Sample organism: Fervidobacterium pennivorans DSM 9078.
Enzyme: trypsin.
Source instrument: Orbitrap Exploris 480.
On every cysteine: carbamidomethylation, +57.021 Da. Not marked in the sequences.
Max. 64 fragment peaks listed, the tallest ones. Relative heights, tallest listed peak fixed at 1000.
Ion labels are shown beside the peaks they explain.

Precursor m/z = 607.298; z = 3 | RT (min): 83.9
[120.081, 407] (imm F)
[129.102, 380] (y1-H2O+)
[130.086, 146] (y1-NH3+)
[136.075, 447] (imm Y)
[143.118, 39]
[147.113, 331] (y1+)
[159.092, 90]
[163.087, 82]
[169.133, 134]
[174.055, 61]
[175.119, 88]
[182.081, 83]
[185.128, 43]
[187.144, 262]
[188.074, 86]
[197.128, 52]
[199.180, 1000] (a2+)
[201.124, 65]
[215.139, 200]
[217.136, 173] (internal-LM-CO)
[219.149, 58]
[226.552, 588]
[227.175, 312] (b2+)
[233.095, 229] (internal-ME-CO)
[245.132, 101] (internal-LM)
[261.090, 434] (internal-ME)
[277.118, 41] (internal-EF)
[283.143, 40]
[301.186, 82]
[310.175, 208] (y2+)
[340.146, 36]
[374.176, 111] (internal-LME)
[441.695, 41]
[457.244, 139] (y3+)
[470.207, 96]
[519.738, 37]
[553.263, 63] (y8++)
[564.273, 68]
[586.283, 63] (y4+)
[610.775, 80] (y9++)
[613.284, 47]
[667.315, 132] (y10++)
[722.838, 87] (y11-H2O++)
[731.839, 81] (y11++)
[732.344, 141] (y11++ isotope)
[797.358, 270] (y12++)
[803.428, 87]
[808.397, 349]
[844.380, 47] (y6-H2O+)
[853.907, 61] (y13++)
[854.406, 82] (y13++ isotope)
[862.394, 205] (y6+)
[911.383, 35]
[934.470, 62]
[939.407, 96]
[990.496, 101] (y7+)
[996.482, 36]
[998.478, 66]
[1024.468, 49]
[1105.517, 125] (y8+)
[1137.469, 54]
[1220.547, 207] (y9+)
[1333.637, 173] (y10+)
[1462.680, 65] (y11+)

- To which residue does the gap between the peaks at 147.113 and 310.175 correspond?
  Gap: 163.062 | Match: tyrosine (Y) | Residue mass: 163.063

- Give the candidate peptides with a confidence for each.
  LLMELDDKEFEFYK
Match probability: 99%

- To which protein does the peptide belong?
  Rubrerythrin (Ferpe_0488, H9UAT3), residues 73 to 86.

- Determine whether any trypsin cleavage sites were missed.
  Count: 1. Location: after K8.